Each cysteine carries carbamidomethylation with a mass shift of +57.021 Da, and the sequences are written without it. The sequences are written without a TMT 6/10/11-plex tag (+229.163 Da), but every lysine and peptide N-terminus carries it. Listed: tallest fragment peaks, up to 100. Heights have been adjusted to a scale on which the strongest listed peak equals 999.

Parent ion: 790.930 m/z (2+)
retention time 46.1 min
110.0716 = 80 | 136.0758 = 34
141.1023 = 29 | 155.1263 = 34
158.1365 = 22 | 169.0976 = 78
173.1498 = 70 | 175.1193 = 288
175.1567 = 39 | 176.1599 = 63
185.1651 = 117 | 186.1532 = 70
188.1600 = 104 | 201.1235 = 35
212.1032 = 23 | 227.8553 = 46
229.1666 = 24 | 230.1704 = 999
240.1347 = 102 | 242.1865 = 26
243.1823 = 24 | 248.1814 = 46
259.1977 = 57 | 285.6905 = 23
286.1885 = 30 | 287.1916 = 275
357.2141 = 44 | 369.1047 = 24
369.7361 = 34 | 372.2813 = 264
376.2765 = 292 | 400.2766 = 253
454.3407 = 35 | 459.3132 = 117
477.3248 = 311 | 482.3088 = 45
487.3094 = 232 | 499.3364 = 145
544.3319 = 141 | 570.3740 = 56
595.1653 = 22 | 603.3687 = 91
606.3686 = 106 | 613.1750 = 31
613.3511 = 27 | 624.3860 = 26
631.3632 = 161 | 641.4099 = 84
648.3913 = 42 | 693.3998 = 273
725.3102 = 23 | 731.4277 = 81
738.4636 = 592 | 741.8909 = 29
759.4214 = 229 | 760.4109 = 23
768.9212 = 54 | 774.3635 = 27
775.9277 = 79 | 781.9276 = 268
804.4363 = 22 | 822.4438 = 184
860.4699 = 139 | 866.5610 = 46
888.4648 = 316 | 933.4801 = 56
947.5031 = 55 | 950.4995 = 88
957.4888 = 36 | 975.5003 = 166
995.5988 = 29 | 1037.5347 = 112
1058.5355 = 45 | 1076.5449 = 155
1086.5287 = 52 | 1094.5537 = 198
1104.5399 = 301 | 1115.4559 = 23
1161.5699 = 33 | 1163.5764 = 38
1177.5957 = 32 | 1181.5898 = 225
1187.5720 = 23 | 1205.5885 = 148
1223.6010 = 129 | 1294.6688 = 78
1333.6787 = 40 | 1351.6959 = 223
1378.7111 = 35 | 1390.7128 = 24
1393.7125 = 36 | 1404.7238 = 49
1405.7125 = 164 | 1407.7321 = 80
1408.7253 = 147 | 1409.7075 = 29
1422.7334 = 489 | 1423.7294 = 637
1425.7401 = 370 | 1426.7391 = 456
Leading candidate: GLSGSQESETK [0.99]
Monoisotopic mass: 1579.8459 Da
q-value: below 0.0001
Observed mass: 1579.845 Da
Stretches of unproven order: none
Fragment annotation:
tag ion 230.1704
b7 888.4648
y2 477.3248
b9 1104.5399
y1 376.2765
b1 287.1916
y4 693.3998
parent-H2O^2 781.9276
a2 372.2813
b2 400.2766
b3 487.3094
b6 759.4214
y9 1181.5898
y8 1094.5537
y5 822.4438
b8 975.5003
b5 631.3632
y8-H2O 1076.5449
b10 1205.5885
b4 544.3319
a7 860.4699
a3 459.3132
y7 1037.5347
y3 606.3686
a5 603.3687
y6 950.4995
a6 731.4277
y10 1294.6688
a1 259.1977
y6-NH3 933.4801
a8 947.5031
b9-H2O 1086.5287
y9-H2O 1163.5764
b8-H2O 957.4888
LS internal 201.1235
a10 1177.5957
b5-H2O 613.3511
b10-H2O 1187.5720
y5-H2O 804.4363

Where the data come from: The sample is from Drosophila melanogaster. Protease used: trypsin. Ion dissociation was performed by HCD.